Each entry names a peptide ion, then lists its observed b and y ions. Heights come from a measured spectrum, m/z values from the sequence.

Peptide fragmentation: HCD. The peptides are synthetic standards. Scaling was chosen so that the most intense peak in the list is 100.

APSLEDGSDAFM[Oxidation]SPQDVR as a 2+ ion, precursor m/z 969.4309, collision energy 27
peak_mz:169.097; h:22; ion:b2
peak_mz:175.119; h:34; ion:y1
peak_mz:256.129; h:34; ion:b3
peak_mz:274.187; h:100; ion:y2
peak_mz:369.213; h:27; ion:b4
peak_mz:389.214; h:15; ion:y3
peak_mz:498.256; h:46; ion:b5
peak_mz:517.273; h:5; ion:y4
peak_mz:613.283; h:59; ion:b6
peak_mz:614.326; h:85; ion:y5
peak_mz:670.304; h:10; ion:b7
peak_mz:701.358; h:78; ion:y6
peak_mz:720.807; h:2; ion:y13^2
peak_mz:757.336; h:12; ion:b8
peak_mz:841.870; h:10; ion:y15^2
peak_mz:848.393; h:46; ion:y7
peak_mz:872.363; h:37; ion:b9
peak_mz:885.386; h:5; ion:y16^2
peak_mz:933.912; h:44; ion:y17^2
peak_mz:943.400; h:22; ion:b10
peak_mz:995.461; h:51; ion:y8
peak_mz:1066.499; h:46; ion:y9
peak_mz:1090.469; h:12; ion:b11
peak_mz:1181.526; h:34; ion:y10
peak_mz:1237.504; h:10; ion:b12
peak_mz:1268.558; h:20; ion:y11
peak_mz:1324.536; h:10; ion:b13
peak_mz:1325.579; h:59; ion:y12
peak_mz:1440.606; h:51; ion:y13
peak_mz:1569.649; h:34; ion:y14
peak_mz:1664.674; h:12; ion:b16
peak_mz:1682.733; h:5; ion:y15
peak_mz:1763.743; h:5; ion:b17
peak_mz:1769.765; h:12; ion:y16

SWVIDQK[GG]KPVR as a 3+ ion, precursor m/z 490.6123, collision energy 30
peak_mz:175.119; h:5; ion:y1
peak_mz:274.119; h:36; ion:b2
peak_mz:371.240; h:17; ion:y3
peak_mz:373.187; h:4; ion:b3
peak_mz:435.269; h:8; ion:y6^2
peak_mz:492.783; h:29; ion:y7^2
peak_mz:499.335; h:8; ion:y4
peak_mz:549.325; h:51; ion:y8^2
peak_mz:598.859; h:100; ion:y9^2
peak_mz:691.899; h:3; ion:y10^2
peak_mz:741.473; h:4; ion:y5
peak_mz:869.532; h:3; ion:y6
peak_mz:984.559; h:10; ion:y7

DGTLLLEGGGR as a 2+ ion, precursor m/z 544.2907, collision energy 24
peak_mz:173.056; h:2; ion:b2
peak_mz:232.140; h:2; ion:y2
peak_mz:274.103; h:34; ion:b3
peak_mz:289.162; h:5; ion:y3
peak_mz:346.183; h:35; ion:y4
peak_mz:351.201; h:1; ion:y7^2
peak_mz:387.187; h:24; ion:b4
peak_mz:407.743; h:5; ion:y8^2
peak_mz:458.267; h:3; ion:y9^2
peak_mz:475.226; h:56; ion:y5
peak_mz:500.271; h:27; ion:b5
peak_mz:588.310; h:100; ion:y6
peak_mz:613.356; h:9; ion:b6
peak_mz:701.394; h:68; ion:y7
peak_mz:742.398; h:4; ion:b7
peak_mz:814.478; h:19; ion:y8

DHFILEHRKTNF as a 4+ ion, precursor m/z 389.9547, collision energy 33
peak_mz:166.086; h:34; ion:y1
peak_mz:253.093; h:100; ion:b2
peak_mz:280.129; h:3; ion:y2
peak_mz:311.163; h:2; ion:y7^3
peak_mz:333.190; h:2; ion:y5^2
peak_mz:400.162; h:93; ion:b3
peak_mz:401.720; h:26; ion:y6^2
peak_mz:426.563; h:4; ion:b10^3
peak_mz:435.575; h:1; ion:y10^3
peak_mz:464.577; h:1; ion:b11^3
peak_mz:466.241; h:19; ion:y7^2
peak_mz:481.261; h:1; ion:y11^3
peak_mz:509.272; h:2; ion:y4
peak_mz:513.246; h:19; ion:b4
peak_mz:522.783; h:16; ion:y8^2
peak_mz:579.325; h:3; ion:y9^2
peak_mz:626.330; h:2; ion:b5
peak_mz:639.341; h:1; ion:b10^2
peak_mz:665.373; h:3; ion:y5
peak_mz:802.432; h:4; ion:y6

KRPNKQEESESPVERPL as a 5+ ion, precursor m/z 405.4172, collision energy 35
peak_mz:132.102; h:3; ion:y1
peak_mz:229.155; h:18; ion:y2
peak_mz:285.203; h:5; ion:b2
peak_mz:312.701; h:1; ion:b5^2
peak_mz:355.713; h:4; ion:y6^2
peak_mz:366.528; h:2; ion:b9^3
peak_mz:376.730; h:2; ion:b6^2
peak_mz:385.256; h:14; ion:y3
peak_mz:409.542; h:3; ion:b10^3
peak_mz:438.553; h:7; ion:b11^3
peak_mz:441.251; h:4; ion:b7^2
peak_mz:496.299; h:15; ion:b4
peak_mz:505.773; h:10; ion:b8^2
peak_mz:514.298; h:100; ion:y4
peak_mz:549.289; h:19; ion:b9^2
peak_mz:613.367; h:19; ion:y5
peak_mz:613.810; h:31; ion:b10^2
peak_mz:624.394; h:2; ion:b5
peak_mz:657.326; h:7; ion:b11^2
peak_mz:710.420; h:3; ion:y6
peak_mz:752.453; h:1; ion:b6
peak_mz:1010.538; h:1; ion:b8

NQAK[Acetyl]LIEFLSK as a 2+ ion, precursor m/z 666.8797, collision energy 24
peak_mz:147.113; h:5; ion:y1
peak_mz:234.145; h:18; ion:y2
peak_mz:243.109; h:68; ion:b2
peak_mz:314.146; h:25; ion:b3
peak_mz:347.229; h:7; ion:y3
peak_mz:484.251; h:26; ion:b4
peak_mz:494.297; h:16; ion:y4
peak_mz:545.829; h:5; ion:y9^2
peak_mz:597.336; h:16; ion:b5
peak_mz:609.858; h:12; ion:y10^2
peak_mz:623.340; h:27; ion:y5
peak_mz:710.420; h:9; ion:b6
peak_mz:736.424; h:37; ion:y6
peak_mz:839.462; h:5; ion:b7
peak_mz:849.508; h:53; ion:y7
peak_mz:986.531; h:4; ion:b8
peak_mz:1019.614; h:54; ion:y8
peak_mz:1090.651; h:100; ion:y9
peak_mz:1099.615; h:5; ion:b9

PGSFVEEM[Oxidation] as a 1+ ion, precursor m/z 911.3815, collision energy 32
peak_mz:155.081; h:12; ion:b2
peak_mz:166.053; h:18; ion:y1
peak_mz:242.114; h:49; ion:b3
peak_mz:295.096; h:16; ion:y2
peak_mz:389.182; h:100; ion:b4
peak_mz:424.138; h:5; ion:y3
peak_mz:488.250; h:47; ion:b5
peak_mz:523.207; h:8; ion:y4
peak_mz:617.293; h:37; ion:b6
peak_mz:746.336; h:18; ion:b7

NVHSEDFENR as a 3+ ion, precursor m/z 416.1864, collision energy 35
peak_mz:175.119; h:41; ion:y1
peak_mz:283.140; h:5; ion:y4^2
peak_mz:289.162; h:94; ion:y2
peak_mz:351.178; h:16; ion:b3
peak_mz:418.204; h:100; ion:y3
peak_mz:438.210; h:6; ion:b4
peak_mz:517.220; h:5; ion:y8^2
peak_mz:565.273; h:39; ion:y4
peak_mz:567.252; h:5; ion:b5
peak_mz:680.300; h:11; ion:y5
peak_mz:682.279; h:20; ion:b6
peak_mz:809.342; h:4; ion:y6
peak_mz:896.374; h:15; ion:y7

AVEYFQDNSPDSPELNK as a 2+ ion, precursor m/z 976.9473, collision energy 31
peak_mz:147.113; h:13; ion:y1
peak_mz:171.113; h:95; ion:b2
peak_mz:261.156; h:41; ion:y2
peak_mz:300.155; h:100; ion:b3
peak_mz:374.240; h:28; ion:y3
peak_mz:463.219; h:25; ion:b4
peak_mz:503.282; h:7; ion:y4
peak_mz:600.335; h:86; ion:y5
peak_mz:610.287; h:8; ion:b5
peak_mz:687.367; h:53; ion:y6
peak_mz:745.842; h:3; ion:y13^2
peak_mz:802.394; h:9; ion:y7
peak_mz:853.373; h:4; ion:b7
peak_mz:899.447; h:99; ion:y8
peak_mz:967.416; h:2; ion:b8
peak_mz:986.479; h:34; ion:y9
peak_mz:1054.448; h:5; ion:b9
peak_mz:1100.522; h:30; ion:y10
peak_mz:1215.549; h:46; ion:y11
peak_mz:1343.607; h:23; ion:y12
peak_mz:1490.676; h:22; ion:y13
peak_mz:1653.739; h:6; ion:y14

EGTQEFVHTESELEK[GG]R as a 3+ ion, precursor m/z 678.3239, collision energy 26
peak_mz:175.119; h:6; ion:y1
peak_mz:187.071; h:6; ion:b2
peak_mz:288.119; h:5; ion:b3
peak_mz:330.195; h:7; ion:y4^2
peak_mz:417.257; h:15; ion:y2
peak_mz:438.233; h:4; ion:y6^2
peak_mz:546.299; h:28; ion:y3
peak_mz:621.807; h:39; ion:y9^2
peak_mz:659.383; h:23; ion:y4
peak_mz:671.341; h:30; ion:y10^2
peak_mz:744.876; h:82; ion:y11^2
peak_mz:788.426; h:10; ion:y5
peak_mz:809.397; h:100; ion:y12^2
peak_mz:873.426; h:31; ion:y13^2
peak_mz:875.458; h:27; ion:y6
peak_mz:923.950; h:12; ion:y14^2
peak_mz:952.461; h:16; ion:y15^2
peak_mz:1004.501; h:9; ion:y7
peak_mz:1105.548; h:18; ion:y8

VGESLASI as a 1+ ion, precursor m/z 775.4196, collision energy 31
peak_mz:132.102; h:15; ion:y1
peak_mz:157.097; h:50; ion:b2
peak_mz:219.134; h:88; ion:y2
peak_mz:286.140; h:91; ion:b3
peak_mz:290.171; h:28; ion:y3
peak_mz:373.172; h:100; ion:b4
peak_mz:486.256; h:69; ion:b5
peak_mz:557.293; h:59; ion:b6
peak_mz:644.325; h:37; ion:b7

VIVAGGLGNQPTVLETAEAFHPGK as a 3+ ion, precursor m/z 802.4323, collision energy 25
peak_mz:213.160; h:55; ion:b2
peak_mz:301.187; h:15; ion:y3
peak_mz:312.228; h:32; ion:b3
peak_mz:383.265; h:14; ion:b4
peak_mz:440.287; h:4; ion:b5
peak_mz:497.308; h:8; ion:b6
peak_mz:610.392; h:4; ion:b7
peak_mz:748.891; h:17; ion:y14^2
peak_mz:785.394; h:9; ion:y7
peak_mz:812.920; h:5; ion:y15^2
peak_mz:856.431; h:3; ion:y8
peak_mz:869.942; h:17; ion:y16^2
peak_mz:898.452; h:78; ion:y17^2
peak_mz:954.994; h:18; ion:y18^2
peak_mz:957.479; h:5; ion:y9
peak_mz:983.505; h:32; ion:y19^2
peak_mz:1012.016; h:100; ion:y20^2
peak_mz:1047.534; h:95; ion:y21^2
peak_mz:1086.521; h:10; ion:y10
peak_mz:1097.069; h:73; ion:y22^2
peak_mz:1199.605; h:9; ion:y11
peak_mz:1496.774; h:20; ion:y14

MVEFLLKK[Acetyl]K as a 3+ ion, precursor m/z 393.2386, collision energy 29
peak_mz:147.113; h:13; ion:y1
peak_mz:231.116; h:31; ion:b2
peak_mz:279.702; h:10; ion:y4^2
peak_mz:317.218; h:97; ion:y2
peak_mz:336.244; h:28; ion:y5^2
peak_mz:360.159; h:8; ion:b3
peak_mz:409.779; h:75; ion:y6^2
peak_mz:445.313; h:88; ion:y3
peak_mz:474.300; h:55; ion:y7^2
peak_mz:507.227; h:2; ion:b4
peak_mz:523.834; h:76; ion:y8^2
peak_mz:558.397; h:100; ion:y4
peak_mz:671.481; h:72; ion:y5
peak_mz:818.550; h:79; ion:y6
peak_mz:947.592; h:22; ion:y7